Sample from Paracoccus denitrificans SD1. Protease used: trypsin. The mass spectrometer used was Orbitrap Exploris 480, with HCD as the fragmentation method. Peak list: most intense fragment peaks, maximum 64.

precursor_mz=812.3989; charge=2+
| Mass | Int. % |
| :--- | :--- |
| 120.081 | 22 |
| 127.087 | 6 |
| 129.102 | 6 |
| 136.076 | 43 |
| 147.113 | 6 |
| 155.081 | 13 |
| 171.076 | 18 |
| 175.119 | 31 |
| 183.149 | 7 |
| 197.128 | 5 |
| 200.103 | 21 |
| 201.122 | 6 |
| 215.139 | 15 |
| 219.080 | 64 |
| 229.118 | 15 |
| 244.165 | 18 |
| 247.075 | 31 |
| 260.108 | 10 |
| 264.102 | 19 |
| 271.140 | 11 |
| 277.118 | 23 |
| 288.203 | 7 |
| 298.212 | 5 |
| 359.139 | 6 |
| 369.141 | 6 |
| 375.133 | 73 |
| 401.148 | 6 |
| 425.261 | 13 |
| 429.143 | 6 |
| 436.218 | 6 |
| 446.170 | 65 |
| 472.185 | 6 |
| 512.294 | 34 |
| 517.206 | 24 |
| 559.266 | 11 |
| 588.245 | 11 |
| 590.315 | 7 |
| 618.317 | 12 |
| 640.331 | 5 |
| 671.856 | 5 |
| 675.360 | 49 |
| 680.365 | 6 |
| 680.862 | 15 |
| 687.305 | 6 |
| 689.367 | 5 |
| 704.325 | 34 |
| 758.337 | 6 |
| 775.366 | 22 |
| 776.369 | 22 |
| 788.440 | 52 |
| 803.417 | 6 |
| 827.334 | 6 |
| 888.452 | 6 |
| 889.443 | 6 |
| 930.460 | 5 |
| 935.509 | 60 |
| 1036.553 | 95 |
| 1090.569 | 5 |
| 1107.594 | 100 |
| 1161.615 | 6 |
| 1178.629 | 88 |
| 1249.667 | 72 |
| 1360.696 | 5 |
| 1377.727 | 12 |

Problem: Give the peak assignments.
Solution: {"175.119": "y1 +R", "288.203": "y2 +I", "425.261": "y3 +H", "512.294": "y4 +S", "675.360": "y5 +Y", "788.440": "y6 +L", "935.509": "y7 +F", "1036.553": "y8 +T", "1107.594": "y9 +A", "1178.629": "y10 +A", "1249.667": "y11 +A", "1377.727": "y12 +Q", "689.367": "y12^2+", "247.075": "b2 +DM", "375.133": "b3 +Q", "446.170": "b4 +A", "517.206": "b5 +A", "588.245": "b6 +A", "1090.569": "y9-NH3", "1161.615": "y10-NH3", "1360.696": "y12-NH3", "680.365": "y12-H2O^2+", "429.143": "b4-NH3", "219.080": "a2", "200.103": "internal QA", "260.108": "internal MQ", "271.140": "internal QAA", "120.081": "imm F", "136.076": "imm Y"}

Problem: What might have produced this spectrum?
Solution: DMQAAATFLYSHIR [very high]

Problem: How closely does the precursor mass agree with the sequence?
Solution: The error is -2.6 ppm, given a calculated m/z of 812.4010.